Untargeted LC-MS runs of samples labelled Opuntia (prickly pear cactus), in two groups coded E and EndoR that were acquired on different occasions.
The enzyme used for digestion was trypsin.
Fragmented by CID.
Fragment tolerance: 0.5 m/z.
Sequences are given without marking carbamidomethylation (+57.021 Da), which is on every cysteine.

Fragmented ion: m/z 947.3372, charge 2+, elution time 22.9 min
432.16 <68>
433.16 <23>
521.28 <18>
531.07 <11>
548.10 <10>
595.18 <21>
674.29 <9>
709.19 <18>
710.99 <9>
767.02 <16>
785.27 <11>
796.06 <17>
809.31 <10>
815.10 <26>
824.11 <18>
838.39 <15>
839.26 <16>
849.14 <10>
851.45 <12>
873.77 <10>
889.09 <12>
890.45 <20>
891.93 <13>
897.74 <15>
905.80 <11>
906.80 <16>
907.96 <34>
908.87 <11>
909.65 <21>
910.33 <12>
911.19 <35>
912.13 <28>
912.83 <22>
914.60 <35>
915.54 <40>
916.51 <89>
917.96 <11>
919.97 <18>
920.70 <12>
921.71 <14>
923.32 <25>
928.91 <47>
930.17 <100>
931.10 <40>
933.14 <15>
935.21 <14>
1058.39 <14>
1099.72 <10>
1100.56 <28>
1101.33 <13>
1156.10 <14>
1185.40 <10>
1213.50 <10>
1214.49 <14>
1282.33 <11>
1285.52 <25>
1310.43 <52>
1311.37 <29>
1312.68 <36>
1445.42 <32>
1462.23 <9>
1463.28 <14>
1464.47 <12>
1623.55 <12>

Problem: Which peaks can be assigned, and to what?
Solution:
432.16,y3 +CPR
595.18,y4 +Y
709.19,y5 +N
838.39,y6 +E
1213.50,y9 +NNM[Oxidation]
824.11,y13^2
1185.40,b10
1282.33,b11-NH3
1445.42,b12-NH3
433.16,y3 M+1

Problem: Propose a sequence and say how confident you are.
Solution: SCDSCANNM[Oxidation]ENYCPR [99%]

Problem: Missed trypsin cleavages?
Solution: Missed cleavages: none.

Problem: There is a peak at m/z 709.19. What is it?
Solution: m/z 709.19, ion y5, the last 5 residues (NYCPR), charge 1+.

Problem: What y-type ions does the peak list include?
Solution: y3, y4, y5, y6, y9 and y13.

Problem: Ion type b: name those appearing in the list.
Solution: b10.